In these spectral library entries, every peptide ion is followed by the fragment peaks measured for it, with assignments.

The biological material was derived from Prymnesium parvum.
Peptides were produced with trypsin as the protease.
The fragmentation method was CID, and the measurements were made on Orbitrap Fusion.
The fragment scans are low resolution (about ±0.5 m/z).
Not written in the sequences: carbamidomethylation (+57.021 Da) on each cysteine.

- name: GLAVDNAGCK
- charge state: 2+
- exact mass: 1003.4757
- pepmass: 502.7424
# Product m/z	int	label
143.11	11	a2
171.19	23	b2
197.21	28
234.17	14
242.16	94	b3
243.16	14
260.23	51
313.28	42	a4
321.23	69
341.25	31	b4
364.20	13	y3
392.23	44
417.68	51	y8^2+
431.25	32
431.73	28
442.19	34
456.17	12	b5
467.18	10
480.78	9
484.28	26
485.21	26
491.16	26
493.26	49	precursor-H2O^2+
493.78	45
513.33	12
549.23	16	y5
562.34	28
612.39	27
664.30	100	y6
683.42	51
684.35	12
691.40	41
692.41	16
762.37	72
763.37	89	y7
770.44	10
819.42	12
834.42	60	y8
861.52	31
862.46	15
//
Chance of being right: 0.99

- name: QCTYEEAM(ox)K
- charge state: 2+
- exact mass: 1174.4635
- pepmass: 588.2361
# Product m/z	int	label
187.16	7
200.14	8
211.06	7
215.11	10
226.11	8
228.12	15
244.14	20
260.24	18
261.21	25	a2
272.03	8	b2-NH3
301.07	5
311.24	37
328.13	7
329.19	27
339.18	6
343.23	6
361.23	23
365.12	6	y3
373.11	7	b3-NH3
374.22	45
414.22	11
424.19	42
442.25	26
494.24	22	y4
536.28	12	b4-NH3
540.10	5
544.36	6
547.73	5
553.38	15	b4
556.22	6
570.01	7
570.45	94
571.36	100
579.21	77	precursor-H2O^2+
579.72	49
580.20	5
623.34	22	y5
665.10	8	b5-NH3
786.29	8	y6
887.36	15	y7
//
Chance of being right: 0.99